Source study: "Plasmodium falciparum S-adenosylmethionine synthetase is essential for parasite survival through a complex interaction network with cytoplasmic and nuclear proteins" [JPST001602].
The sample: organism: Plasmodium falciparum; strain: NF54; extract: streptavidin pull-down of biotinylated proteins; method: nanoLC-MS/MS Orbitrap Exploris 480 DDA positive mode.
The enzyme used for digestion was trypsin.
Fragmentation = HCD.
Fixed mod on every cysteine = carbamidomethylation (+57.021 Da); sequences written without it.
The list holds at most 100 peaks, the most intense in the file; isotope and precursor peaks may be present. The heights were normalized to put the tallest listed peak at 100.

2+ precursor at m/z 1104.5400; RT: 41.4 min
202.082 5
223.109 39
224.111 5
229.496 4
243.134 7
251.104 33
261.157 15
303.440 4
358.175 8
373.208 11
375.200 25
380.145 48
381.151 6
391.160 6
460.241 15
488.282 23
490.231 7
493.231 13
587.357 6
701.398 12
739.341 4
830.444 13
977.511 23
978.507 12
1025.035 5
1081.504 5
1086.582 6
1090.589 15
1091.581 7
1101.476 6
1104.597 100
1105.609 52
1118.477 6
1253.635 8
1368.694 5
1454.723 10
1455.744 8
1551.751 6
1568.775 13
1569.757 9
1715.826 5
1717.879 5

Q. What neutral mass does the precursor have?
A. 2207.065 Da. Working: subtract the proton mass 1.00728 from the m/z, then multiply by 2.

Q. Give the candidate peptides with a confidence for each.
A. SYELFNSNYIFENVINNK
Match probability: 99%
Runners-up: -

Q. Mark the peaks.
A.
- 261.157: y2
- 375.200: y3
- 488.282: y4
- 587.357: y5
- 701.398: y6
- 830.444: y7
- 977.511: y8
- 1090.589: y9
- 1253.635: y10
- 1454.723: y12
- 1568.775: y13
- 1715.826: y14
- 251.104: b2
- 380.145: b3
- 493.231: b4
- 1118.477: b9
- 358.175: y3-NH3
- 1551.751: y13-NH3
- 1101.476: b9-NH3
- 223.109: a2
- 202.082: int. NS
- 243.134: int. EL
- 391.160: int. FEN
- 490.231: int. FENV
- 224.111: a2 M+1
- 381.151: b3 M+1
- 978.507: y8 M+1

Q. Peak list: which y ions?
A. y2, y3, y4, y5, y6, y7, y8, y9, y10, y12, y13 and y14.

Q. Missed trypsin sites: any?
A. It has none.

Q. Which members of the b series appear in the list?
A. b2, b3, b4 and b9.

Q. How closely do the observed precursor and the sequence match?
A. The mass error is +5.4 ppm, as the calculated m/z is 1104.5340.